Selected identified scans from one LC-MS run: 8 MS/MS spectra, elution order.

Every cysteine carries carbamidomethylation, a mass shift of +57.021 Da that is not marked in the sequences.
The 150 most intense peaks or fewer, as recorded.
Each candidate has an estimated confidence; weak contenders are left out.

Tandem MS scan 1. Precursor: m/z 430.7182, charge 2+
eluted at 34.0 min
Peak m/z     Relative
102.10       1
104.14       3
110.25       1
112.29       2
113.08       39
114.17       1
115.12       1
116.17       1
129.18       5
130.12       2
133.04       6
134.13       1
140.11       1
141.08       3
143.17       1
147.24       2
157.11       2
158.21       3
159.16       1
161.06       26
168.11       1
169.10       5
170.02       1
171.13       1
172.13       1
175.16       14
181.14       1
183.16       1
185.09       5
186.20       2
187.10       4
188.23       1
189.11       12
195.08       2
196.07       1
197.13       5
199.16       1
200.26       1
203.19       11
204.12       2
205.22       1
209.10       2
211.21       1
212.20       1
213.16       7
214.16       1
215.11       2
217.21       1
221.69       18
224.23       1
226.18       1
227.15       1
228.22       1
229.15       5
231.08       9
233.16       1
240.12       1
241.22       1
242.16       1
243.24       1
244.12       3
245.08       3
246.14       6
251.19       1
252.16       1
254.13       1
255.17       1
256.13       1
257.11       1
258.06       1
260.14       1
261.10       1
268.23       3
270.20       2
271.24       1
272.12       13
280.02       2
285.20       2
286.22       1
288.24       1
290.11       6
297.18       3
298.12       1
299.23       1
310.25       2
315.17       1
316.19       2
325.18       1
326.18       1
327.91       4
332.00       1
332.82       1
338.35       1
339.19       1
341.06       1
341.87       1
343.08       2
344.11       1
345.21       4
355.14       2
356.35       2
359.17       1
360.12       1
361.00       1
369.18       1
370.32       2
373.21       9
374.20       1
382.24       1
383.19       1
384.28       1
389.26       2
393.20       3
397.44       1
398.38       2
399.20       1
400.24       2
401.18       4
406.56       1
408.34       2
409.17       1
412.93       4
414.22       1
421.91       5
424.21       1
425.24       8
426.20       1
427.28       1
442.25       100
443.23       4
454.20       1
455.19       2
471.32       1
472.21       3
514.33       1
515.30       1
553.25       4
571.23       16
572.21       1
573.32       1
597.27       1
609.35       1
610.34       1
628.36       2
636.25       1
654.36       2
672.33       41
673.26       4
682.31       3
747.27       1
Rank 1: GMTEPVAR (0.99)
Labelled peaks: 175.16 is y1; 246.14 is y2; 345.21 is y3; 442.25 is y4; 221.69 is y4(2+); 571.23 is y5; 672.33 is y6; 189.11 is b2; 290.11 is b3; 157.11 is y1-H2O; 229.15 is y2-NH3; 425.24 is y4-NH3; 553.25 is y5-H2O; 654.36 is y6-H2O; 272.12 is b3-H2O; 401.18 is b4-H2O; 161.06 is a2; 104.14 is imm(M); 426.20 is y4-NH3+i; 443.23 is y4+i; 572.21 is y5+i; 673.26 is y6+i

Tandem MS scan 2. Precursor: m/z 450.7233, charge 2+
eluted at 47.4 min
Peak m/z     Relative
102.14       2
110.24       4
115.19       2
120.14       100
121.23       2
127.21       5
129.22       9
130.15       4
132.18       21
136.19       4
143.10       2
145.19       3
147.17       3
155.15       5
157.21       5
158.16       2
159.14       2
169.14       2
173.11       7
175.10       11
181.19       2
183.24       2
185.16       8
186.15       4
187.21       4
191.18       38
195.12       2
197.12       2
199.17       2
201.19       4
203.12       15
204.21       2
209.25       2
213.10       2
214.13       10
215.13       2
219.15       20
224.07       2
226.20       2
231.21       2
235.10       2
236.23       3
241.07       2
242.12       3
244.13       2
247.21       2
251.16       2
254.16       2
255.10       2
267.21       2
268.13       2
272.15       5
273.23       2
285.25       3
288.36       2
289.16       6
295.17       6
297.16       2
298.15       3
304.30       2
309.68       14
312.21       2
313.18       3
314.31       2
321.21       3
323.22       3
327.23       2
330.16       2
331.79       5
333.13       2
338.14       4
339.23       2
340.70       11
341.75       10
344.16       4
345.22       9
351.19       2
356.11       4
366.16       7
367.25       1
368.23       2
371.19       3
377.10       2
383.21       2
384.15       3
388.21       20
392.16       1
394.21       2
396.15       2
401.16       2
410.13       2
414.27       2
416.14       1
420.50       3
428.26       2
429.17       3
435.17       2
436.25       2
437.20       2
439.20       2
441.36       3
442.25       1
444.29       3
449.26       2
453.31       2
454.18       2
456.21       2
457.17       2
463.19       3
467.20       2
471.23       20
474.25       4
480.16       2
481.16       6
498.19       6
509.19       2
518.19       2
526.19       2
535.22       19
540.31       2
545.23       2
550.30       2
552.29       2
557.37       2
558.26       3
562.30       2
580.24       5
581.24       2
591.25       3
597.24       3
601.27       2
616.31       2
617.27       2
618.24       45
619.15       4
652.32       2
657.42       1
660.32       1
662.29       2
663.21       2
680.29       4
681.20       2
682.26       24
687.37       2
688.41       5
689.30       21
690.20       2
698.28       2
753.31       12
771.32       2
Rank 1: FAFM[Oxidation]VNR (0.99)
Labelled peaks: 175.10 is y1; 289.16 is y2; 388.21 is y3; 535.22 is y4; 682.26 is y5; 753.31 is y6; 219.15 is b2; 366.16 is b3; 272.15 is y2-NH3; 371.19 is y3-NH3; 191.18 is a2; 338.14 is a3; 367.25 is b3+i

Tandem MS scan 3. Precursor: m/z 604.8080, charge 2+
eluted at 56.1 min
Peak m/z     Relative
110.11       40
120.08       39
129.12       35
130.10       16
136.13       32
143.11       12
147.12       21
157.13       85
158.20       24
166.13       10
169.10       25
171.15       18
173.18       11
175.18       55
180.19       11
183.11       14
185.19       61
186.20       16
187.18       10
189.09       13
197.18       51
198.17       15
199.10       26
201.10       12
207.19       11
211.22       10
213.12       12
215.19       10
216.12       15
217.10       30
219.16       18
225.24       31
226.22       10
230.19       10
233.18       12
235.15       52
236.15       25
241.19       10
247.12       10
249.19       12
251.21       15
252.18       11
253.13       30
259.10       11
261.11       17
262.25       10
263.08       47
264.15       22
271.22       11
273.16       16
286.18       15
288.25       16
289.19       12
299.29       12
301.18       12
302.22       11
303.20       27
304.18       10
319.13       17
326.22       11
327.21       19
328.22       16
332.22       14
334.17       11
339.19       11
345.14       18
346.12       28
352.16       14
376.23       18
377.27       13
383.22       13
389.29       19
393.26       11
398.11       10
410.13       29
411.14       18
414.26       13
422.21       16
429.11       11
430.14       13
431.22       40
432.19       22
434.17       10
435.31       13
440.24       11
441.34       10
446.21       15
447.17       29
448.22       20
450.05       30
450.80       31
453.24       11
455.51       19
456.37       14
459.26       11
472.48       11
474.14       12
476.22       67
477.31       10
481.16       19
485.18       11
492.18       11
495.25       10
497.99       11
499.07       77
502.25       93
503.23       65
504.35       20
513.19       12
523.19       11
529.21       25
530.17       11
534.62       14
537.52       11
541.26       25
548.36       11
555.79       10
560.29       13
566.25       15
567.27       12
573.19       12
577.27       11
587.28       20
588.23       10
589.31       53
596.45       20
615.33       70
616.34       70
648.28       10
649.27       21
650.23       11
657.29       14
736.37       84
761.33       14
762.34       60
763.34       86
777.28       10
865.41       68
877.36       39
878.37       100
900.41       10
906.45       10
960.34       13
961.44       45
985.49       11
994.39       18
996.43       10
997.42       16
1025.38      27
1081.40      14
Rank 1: ALM[Oxidation]DFLAQQR (0.99)
Labelled peaks: 175.18 is y1; 303.20 is y2; 431.22 is y3; 502.25 is y4; 615.33 is y5; 762.34 is y6; 877.36 is y7; 185.19 is b2; 332.22 is b3; 447.17 is b4; 906.45 is b8; 429.11 is b4-H2O; 157.13 is a2; 120.08 is imm(F)

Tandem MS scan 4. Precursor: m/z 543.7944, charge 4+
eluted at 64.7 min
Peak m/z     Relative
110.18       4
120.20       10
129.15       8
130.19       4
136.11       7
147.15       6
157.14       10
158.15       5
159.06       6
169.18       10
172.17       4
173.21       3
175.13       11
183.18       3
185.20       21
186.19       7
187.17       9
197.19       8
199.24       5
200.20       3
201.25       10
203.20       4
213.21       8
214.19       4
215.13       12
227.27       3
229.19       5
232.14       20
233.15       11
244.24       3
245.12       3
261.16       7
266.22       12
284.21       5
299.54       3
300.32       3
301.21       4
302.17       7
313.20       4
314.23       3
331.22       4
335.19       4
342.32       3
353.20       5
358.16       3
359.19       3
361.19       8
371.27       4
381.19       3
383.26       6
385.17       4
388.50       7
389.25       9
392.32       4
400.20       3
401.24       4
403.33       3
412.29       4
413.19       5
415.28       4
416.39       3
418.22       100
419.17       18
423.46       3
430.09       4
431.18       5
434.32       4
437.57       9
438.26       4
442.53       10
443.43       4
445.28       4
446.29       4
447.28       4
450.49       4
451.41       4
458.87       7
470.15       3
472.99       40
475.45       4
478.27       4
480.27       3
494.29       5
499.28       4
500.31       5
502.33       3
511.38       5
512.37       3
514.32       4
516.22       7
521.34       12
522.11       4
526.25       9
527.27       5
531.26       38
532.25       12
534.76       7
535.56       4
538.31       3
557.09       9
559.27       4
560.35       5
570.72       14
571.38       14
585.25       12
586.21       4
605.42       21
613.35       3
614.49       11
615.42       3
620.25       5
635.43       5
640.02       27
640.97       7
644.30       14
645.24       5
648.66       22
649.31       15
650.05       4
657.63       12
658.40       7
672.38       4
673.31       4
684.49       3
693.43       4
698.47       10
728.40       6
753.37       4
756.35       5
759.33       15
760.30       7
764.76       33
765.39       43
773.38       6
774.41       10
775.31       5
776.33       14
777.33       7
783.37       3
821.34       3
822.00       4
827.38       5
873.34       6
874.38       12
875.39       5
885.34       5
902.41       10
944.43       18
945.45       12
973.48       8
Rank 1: LFIHHQPAPVSSVDLLGEGR (0.99)
Labelled peaks: 175.13 is y1; 232.14 is y2; 361.19 is y3; 418.22 is y4; 531.26 is y5; 266.22 is y5(2+); 644.30 is y6; 759.33 is y7; 945.45 is y9; 261.16 is b2; 776.33 is b6; 873.34 is b7; 944.43 is b8; 472.99 is b8(2+); 521.34 is b9(2+); 570.72 is b10(2+); 614.49 is b11(2+); 765.39 is b14(2+); 605.42 is b11-H2O(2+); 698.47 is b13-H2O(2+); 419.17 is y4+i; 532.25 is y5+i; 645.24 is y6+i; 760.30 is y7+i; 777.33 is b6+i

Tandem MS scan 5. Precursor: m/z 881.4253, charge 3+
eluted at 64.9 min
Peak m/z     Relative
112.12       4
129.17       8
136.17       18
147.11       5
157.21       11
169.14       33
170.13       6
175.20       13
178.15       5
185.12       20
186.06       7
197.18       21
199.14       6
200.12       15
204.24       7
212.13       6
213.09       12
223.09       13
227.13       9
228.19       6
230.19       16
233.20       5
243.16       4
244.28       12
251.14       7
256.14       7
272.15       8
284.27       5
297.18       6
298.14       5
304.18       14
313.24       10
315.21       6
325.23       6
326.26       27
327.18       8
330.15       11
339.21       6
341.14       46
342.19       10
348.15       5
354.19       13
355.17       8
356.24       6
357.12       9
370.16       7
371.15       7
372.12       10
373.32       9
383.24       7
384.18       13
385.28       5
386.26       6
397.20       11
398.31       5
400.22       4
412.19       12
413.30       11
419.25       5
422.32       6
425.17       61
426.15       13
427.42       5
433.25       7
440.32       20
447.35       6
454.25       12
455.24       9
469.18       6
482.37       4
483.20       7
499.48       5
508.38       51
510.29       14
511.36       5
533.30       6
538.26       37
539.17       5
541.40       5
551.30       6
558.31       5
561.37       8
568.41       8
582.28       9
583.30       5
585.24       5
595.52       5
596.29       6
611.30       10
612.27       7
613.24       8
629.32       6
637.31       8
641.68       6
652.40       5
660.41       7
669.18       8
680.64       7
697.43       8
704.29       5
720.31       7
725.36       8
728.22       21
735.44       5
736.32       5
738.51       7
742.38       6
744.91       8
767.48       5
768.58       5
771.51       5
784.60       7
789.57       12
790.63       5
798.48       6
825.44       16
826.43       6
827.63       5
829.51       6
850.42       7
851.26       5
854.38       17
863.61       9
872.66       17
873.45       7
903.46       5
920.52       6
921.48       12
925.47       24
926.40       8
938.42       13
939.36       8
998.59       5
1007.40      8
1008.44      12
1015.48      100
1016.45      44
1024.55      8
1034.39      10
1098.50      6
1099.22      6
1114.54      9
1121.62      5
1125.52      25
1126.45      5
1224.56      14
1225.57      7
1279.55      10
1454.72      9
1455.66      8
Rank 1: YSPVEGAGANELPDQVPEEVKEER (0.99)
Labelled peaks: 175.20 is y1; 304.18 is y2; 433.25 is y3; 561.37 is y4; 660.41 is y5; 789.57 is y6; 1015.48 is y8; 508.38 is y8(2+); 1114.54 is y9; 1454.72 is y12; 728.22 is y12(2+); 784.60 is y13(2+); 1034.39 is y19(2+); 1098.50 is y20(2+); 251.14 is b2; 348.15 is b3; 447.35 is b4; 704.29 is b7; 538.26 is b11(2+); 1224.56 is y10-H2O; 330.15 is b3-H2O; 223.09 is a2; 136.17 is imm(Y); 790.63 is y6+i; 1016.45 is y8+i; 1225.57 is y10-H2O+i; 1455.66 is y12+i

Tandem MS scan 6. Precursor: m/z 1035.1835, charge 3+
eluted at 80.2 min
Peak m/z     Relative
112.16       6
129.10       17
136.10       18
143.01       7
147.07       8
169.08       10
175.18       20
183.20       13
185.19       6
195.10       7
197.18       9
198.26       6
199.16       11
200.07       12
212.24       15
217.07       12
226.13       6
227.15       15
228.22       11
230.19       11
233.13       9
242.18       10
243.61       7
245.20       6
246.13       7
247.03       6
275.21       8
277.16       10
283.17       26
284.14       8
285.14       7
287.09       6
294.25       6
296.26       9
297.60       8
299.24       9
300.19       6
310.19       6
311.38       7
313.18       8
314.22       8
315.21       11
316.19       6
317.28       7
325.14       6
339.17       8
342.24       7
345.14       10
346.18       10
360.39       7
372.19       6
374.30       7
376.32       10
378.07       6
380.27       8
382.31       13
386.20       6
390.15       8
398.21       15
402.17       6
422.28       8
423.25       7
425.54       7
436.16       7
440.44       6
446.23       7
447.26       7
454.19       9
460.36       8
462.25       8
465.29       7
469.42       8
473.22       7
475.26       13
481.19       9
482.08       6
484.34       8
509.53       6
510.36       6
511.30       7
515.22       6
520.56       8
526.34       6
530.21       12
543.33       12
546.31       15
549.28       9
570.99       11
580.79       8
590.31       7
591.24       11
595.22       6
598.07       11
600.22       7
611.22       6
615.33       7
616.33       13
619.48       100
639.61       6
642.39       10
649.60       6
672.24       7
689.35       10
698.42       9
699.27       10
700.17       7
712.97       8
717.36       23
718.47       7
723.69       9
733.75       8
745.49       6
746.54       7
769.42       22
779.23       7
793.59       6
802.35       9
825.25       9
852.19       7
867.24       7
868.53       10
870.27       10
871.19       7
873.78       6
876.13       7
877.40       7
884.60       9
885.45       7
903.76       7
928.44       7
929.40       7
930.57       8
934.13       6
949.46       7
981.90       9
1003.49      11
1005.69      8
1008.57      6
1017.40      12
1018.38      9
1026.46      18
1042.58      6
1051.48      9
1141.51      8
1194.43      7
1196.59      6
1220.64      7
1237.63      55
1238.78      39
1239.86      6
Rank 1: TKDDGVTPEYTYDPNAVPPLQITYLHR (0.99)
Labelled peaks: 175.18 is y1; 689.35 is y5; 802.35 is y6; 930.57 is y7; 570.99 is y9(2+); 1237.63 is y10; 619.48 is y10(2+); 230.19 is b2; 345.14 is b3; 460.36 is b4; 616.33 is b6; 717.36 is b7; 884.60 is b16(2+); 212.24 is b2-H2O; 699.27 is b7-H2O; 317.28 is a3; 136.10 is imm(Y); 718.47 is b7+i; 1238.78 is y10+i

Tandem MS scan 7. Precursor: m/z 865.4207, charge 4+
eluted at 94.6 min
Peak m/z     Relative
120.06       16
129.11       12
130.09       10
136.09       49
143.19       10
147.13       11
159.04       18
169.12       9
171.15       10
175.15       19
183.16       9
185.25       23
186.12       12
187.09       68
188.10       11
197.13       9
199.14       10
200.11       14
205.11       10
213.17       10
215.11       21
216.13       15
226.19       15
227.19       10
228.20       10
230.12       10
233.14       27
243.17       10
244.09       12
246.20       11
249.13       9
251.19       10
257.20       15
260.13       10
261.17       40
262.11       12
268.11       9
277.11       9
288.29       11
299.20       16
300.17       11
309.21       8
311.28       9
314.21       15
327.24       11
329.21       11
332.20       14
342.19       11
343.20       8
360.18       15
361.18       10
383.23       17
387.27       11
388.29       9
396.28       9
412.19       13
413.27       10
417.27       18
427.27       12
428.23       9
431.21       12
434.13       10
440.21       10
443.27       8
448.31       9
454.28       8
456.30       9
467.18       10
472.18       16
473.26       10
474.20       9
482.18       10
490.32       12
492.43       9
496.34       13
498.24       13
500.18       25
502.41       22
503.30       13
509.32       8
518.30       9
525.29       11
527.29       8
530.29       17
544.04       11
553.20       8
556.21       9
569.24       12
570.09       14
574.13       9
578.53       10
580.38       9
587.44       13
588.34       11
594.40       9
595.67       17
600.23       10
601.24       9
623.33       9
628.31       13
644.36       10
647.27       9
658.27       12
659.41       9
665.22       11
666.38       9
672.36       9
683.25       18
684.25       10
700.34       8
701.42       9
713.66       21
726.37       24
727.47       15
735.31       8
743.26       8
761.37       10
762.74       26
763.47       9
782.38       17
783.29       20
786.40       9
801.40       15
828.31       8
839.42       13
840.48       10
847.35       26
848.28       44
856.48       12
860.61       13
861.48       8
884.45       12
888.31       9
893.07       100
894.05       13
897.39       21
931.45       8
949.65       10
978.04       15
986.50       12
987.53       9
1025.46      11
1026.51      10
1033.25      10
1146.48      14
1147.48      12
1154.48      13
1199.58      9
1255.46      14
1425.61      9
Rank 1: ETTWFNPGATSLAQGLPYVGLTEQDVNAAHDR (0.99)
Labelled peaks: 175.15 is y1; 427.27 is y3; 498.24 is y4; 569.24 is y5; 683.25 is y6; 782.38 is y7; 897.39 is y8; 1025.46 is y9; 1154.48 is y10; 1255.46 is y11; 1425.61 is y13; 893.07 is y16(2+); 949.65 is y17(2+); 978.04 is y18(2+); 332.20 is b3; 518.30 is b4; 848.28 is a7; 665.22 is b5 or y6-H2O; 120.06 is imm(F); 136.09 is imm(Y); 159.04 is imm(W); 684.25 is y6+i

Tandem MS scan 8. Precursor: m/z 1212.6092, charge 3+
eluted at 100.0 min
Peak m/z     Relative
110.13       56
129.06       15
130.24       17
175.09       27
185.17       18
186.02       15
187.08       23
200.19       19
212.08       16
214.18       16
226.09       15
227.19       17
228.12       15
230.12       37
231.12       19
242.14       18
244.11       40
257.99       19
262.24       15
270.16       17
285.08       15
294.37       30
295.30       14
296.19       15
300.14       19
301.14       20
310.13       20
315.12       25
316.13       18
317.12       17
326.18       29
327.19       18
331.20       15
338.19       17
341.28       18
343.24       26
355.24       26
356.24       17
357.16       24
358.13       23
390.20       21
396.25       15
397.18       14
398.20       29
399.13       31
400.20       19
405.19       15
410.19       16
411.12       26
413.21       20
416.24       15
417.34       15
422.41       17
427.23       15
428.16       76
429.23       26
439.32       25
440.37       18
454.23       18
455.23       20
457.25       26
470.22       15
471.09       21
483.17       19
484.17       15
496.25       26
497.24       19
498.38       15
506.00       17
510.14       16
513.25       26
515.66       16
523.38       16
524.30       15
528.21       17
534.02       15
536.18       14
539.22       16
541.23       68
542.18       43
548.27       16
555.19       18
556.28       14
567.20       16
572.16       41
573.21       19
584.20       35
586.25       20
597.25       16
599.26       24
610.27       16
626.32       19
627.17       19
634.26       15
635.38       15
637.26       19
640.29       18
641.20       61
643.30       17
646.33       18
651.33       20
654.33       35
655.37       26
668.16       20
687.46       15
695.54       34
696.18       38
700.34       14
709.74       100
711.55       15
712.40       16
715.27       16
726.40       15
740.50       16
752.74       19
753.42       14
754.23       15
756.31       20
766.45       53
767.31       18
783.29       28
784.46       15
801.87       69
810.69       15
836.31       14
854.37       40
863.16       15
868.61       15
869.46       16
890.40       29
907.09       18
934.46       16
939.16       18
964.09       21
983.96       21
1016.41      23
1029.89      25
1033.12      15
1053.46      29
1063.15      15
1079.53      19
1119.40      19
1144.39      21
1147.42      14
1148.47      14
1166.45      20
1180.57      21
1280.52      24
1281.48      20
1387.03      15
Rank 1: RGQDDAIMEQHHIAPIDMVVVNLYPFAETVAR (0.99)
Labelled peaks: 175.09 is y1; 646.33 is y6; 890.40 is y8; 1053.46 is y9; 1280.52 is y11; 457.25 is b4; 572.16 is b5; 756.31 is b7; 1016.41 is b9; 1144.39 is b10; 641.20 is b11(2+); 709.74 is b12(2+); 766.45 is b13(2+); 801.87 is b14(2+); 907.09 is b16(2+); 1029.89 is b18(2+); 1079.53 is b19(2+); 555.19 is b5-NH3; 129.06 is a1; 110.13 is imm(H); 573.21 is b5+i

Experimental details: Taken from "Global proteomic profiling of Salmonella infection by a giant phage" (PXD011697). The sample was sourced from Salmonella phage SPN3US. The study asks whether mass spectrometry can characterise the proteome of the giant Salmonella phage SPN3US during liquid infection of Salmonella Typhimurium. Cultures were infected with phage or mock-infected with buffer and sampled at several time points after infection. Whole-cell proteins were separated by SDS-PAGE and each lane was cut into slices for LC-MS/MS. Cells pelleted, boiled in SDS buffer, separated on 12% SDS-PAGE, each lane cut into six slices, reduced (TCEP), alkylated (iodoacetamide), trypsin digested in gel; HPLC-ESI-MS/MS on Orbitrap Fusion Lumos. The sample: material: cells; medium: M9CA medium with glucose. The digest was prepared with trypsin. Acquisition instrument: Orbitrap Fusion Lumos. Fragment tolerance: 0.5 m/z.